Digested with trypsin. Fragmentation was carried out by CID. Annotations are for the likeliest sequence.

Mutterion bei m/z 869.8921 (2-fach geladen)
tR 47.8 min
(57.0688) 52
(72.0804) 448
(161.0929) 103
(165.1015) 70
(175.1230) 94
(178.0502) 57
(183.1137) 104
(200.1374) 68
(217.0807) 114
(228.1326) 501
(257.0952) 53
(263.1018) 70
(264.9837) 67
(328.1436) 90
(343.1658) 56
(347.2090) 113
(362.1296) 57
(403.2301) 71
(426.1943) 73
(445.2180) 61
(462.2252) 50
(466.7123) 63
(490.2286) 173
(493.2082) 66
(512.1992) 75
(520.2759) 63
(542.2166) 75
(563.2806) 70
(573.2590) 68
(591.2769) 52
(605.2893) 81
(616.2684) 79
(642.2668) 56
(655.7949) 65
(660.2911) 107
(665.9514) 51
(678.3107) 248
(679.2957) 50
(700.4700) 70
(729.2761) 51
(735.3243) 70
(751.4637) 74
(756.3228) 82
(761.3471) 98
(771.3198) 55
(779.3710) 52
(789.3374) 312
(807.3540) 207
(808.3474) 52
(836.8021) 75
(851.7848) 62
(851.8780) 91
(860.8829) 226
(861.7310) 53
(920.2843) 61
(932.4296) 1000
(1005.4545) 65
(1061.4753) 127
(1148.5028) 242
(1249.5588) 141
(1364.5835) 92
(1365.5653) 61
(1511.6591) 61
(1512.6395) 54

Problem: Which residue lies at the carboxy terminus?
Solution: R, that is, arginine.

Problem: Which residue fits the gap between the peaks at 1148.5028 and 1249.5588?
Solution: A residue mass of 101.0477, that of threonine (T), matches the observed gap of 101.0560.

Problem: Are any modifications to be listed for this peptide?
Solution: No, none.

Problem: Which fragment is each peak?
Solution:
- 932.43: y8
- 228.13: b3
- 72.08: Imm-V
- 789.34: b8-H2O
- 678.31: b7
- 1148.50: y10
- 860.88: precursor-H2O²⁺
- 807.35: b8
- 490.23: b5
- 1249.56: y11
- 1061.48: y9
- 217.08: int DT
- 660.29: b7-H2O
- 1364.58: y12
- 756.32: y13²⁺
- 605.29: y5
- 616.27: y11-H2O²⁺
- 403.23: y3
- 263.10: int FD
- 563.28: a6
- 200.14: a3
- 573.26: b6-H2O
- 1005.45: b10
- 466.71: y8²⁺
- 1511.66: y13
- 591.28: b6

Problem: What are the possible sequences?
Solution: AGVFDTSEPTESDVER (firm)

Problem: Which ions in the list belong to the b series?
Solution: b3, b5, b6, b7, b8 and b10.

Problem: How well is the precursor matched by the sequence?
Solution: The m/z calculates to 869.8919, so the error is +0.2 ppm.